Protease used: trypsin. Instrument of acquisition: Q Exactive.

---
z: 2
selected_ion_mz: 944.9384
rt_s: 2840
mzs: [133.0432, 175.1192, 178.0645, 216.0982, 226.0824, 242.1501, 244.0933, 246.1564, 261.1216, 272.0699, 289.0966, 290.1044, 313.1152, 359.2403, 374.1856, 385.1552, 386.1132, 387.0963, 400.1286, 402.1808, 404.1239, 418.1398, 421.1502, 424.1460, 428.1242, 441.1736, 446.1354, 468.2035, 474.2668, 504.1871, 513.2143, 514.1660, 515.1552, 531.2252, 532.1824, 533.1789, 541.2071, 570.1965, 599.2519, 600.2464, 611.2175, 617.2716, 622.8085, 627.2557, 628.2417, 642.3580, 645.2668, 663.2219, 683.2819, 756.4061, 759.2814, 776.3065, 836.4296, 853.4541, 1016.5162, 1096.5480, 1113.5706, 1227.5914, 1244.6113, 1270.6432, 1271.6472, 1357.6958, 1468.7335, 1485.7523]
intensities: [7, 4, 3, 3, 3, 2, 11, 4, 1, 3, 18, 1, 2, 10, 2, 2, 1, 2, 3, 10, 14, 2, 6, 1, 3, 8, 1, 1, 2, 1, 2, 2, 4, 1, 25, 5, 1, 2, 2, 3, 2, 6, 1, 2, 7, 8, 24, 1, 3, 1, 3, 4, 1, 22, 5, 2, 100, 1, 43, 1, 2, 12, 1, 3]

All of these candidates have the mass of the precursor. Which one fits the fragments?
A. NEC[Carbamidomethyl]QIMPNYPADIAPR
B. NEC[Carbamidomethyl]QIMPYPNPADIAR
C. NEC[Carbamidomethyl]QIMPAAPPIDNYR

Answer: B, NEC[Carbamidomethyl]QIMPYPNPADIAR.

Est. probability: 0.99
Peak assignments: 133.0432 (imm. C(cam)) | 175.1192 (y1) | 216.0982 (a2) | 226.0824 (b2-H2O) | 242.1501 (int(QI)) | 244.0933 (b2) | 246.1564 (y2) | 261.1216 (int(PY)) | 289.0966 (int(C[Carbamidomethyl]Q)) | 290.1044 (int(C[Carbamidomethyl]Q) 13C) | 359.2403 (y3) | 386.1132 (b3-H2O) | 387.0963 (b3-NH3) | 400.1286 (int(EC[Carbamidomethyl]Q-H2O)) | 402.1808 (int(C[Carbamidomethyl]QI)) | 404.1239 (b3) | 418.1398 (int(EC[Carbamidomethyl]Q)) | 474.2668 (y4) | 504.1871 (a4) | 515.1552 (b4-NH3) | 531.2252 (int(EC[Carbamidomethyl]QI)) | 532.1824 (b4) | 533.1789 (b4 13C) | 617.2716 (a5) | 622.8085 (y11^2) | 627.2557 (b5-H2O) | 628.2417 (b5-NH3) | 642.3580 (y6) | 645.2668 (b5) | 756.4061 (y7) | 759.2814 (b6-NH3) | 776.3065 (b6) | 836.4296 (y8-NH3) | 853.4541 (y8) | 1016.5162 (y9) | 1096.5480 (y10-NH3) | 1113.5706 (y10) | 1227.5914 (y11-NH3) | 1244.6113 (y11) | 1357.6958 (y12) | 1468.7335 (y13-NH3) | 1485.7523 (y13)